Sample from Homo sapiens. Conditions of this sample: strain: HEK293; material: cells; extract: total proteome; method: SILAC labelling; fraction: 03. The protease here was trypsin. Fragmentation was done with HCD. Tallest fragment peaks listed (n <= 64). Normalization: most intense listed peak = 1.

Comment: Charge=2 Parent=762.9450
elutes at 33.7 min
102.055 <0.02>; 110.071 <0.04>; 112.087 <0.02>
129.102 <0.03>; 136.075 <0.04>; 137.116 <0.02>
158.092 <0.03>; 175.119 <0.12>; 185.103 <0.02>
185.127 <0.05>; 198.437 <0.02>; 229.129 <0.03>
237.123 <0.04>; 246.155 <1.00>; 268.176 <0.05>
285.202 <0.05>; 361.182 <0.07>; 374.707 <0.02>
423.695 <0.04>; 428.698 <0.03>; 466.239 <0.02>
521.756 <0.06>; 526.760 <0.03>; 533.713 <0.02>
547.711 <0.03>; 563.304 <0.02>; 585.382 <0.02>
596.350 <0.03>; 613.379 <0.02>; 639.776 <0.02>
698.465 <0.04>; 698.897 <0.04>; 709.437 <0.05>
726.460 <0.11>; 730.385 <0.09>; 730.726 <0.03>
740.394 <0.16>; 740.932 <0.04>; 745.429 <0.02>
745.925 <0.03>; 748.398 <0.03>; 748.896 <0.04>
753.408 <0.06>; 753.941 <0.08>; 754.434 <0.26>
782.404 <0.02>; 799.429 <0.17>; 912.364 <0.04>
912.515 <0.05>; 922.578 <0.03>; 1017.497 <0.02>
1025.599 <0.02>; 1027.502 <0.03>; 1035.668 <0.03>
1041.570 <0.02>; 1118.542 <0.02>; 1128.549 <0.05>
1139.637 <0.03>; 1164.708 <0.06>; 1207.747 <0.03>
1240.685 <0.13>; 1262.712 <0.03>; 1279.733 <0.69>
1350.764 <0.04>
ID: KRTNIIPVIEDAR
Match confidence: 0.65
Other contenders: KRTNIIPVLEDAR, 0.35
Observed mass: 1523.875 Da
Assigned peaks for the first candidate: 175.119 = y1 | 246.155 = y2 | 361.182 = y3 | 799.429 = y7 | 912.515 = y8 | 1025.599 = y9 | 1139.637 = y10 | 1240.685 = y11 | 698.897 = y12(2+) | 285.202 = b2 | 613.379 = b5 | 726.460 = b6 | 922.578 = b8 | 1035.668 = b9 | 1164.708 = b10 | 1279.733 = b11 | 1350.764 = b12 | 158.092 = y1-17 | 229.129 = y2-17 | 782.404 = y7-17 | 268.176 = b2-17 | 596.350 = b5-17 | 709.437 = b6-17 | 1262.712 = b11-17 | 585.382 = a5 | 698.465 = a6 | 753.941 = p-18(2+) | 754.434 = p-17(2+) | 102.055 = imm E | 112.087 = imm R-17